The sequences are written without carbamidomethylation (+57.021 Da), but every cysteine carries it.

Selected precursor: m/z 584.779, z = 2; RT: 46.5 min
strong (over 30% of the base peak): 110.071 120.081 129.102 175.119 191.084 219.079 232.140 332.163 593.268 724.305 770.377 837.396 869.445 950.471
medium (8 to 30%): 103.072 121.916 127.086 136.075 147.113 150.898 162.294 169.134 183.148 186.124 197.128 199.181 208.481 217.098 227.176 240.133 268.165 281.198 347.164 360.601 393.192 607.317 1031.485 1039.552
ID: M[Oxidation]ALLMAEMSR [firm]
Chemical formula: C47H85N13O15S3 | Monoisotopic mass: 1167.5450 Da | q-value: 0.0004 | From protein: Vinculin (VCL, P18206) | Residues: 994-1003 | Order taken from the database: M1-A2, A6-E7, M8-S9
Matched peaks: 724.305 [y6], 837.396 [y7], 332.163 [b3], 219.079 [b2], 191.084 [a2], 593.268 [y5], 175.119 [y1], 950.471 [y8], 268.165 [b3-CH4SO], 199.181 [LL-CO internal], 393.192 [y3], 227.176 [LL internal]

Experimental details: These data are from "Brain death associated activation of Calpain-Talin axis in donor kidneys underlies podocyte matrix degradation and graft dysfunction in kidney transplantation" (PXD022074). Biological source: Homo sapiens. Sample conditions: run type: fraction series; material: kidney cortex biopsy, pooled; fraction: gel slice 06. The protease here was trypsin. MS/MS acquired on Q Exactive HF.